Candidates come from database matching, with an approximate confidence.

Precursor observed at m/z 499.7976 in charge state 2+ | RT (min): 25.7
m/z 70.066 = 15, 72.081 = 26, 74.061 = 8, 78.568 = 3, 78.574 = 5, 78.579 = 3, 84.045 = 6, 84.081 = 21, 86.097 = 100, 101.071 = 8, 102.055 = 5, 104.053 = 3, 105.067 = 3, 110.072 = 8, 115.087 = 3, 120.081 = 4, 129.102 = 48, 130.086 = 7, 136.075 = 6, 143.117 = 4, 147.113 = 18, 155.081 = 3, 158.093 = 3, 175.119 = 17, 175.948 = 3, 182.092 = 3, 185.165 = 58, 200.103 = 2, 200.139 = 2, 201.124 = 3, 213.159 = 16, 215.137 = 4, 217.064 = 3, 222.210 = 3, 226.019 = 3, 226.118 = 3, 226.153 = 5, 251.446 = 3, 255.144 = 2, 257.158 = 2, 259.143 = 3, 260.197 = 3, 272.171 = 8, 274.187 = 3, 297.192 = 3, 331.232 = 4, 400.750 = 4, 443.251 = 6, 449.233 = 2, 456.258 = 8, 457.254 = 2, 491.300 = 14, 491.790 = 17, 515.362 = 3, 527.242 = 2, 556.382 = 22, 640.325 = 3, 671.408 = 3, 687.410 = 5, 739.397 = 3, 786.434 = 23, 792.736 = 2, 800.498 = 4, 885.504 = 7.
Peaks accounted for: 147.113 -> y1+ | 260.197 -> y2+ | 331.232 -> y3+ | 556.382 -> y5+ | 671.408 -> y6+ | 786.434 -> y7+ | 885.504 -> y8+ | 443.251 -> y8++ | 213.159 -> b2+ | 739.397 -> b7+ | 129.102 -> y1-H2O+ | 130.086 -> y1-NH3+ | 185.165 -> a2+ | 200.139 -> KA internal | 226.153 -> PK internal | 297.192 -> PKA internal | 70.066 -> P immonium | 72.081 -> V immonium | 84.081 -> K-NH3 immonium | 86.097 -> L/I immonium
Ranked matches:
- IVDDPKALK (prob. 0.99)
Molecular formula: C45H79N11O14; Theoretical neutral mass: 997.5808 Da; Intensity explained: 66%; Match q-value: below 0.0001; Protein: STE20/SPS1-related proline-alanine-rich protein kinase (STK39, Q9UEW8); Taxon: Homo sapiens; Residues whose order the peaks leave open: P5-K6

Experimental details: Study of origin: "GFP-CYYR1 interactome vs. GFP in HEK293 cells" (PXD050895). The sample was taken from Homo sapiens. The digest was prepared with trypsin. For these measurements the instrument was Q Exactive HF-X and fragmentation was done by HCD.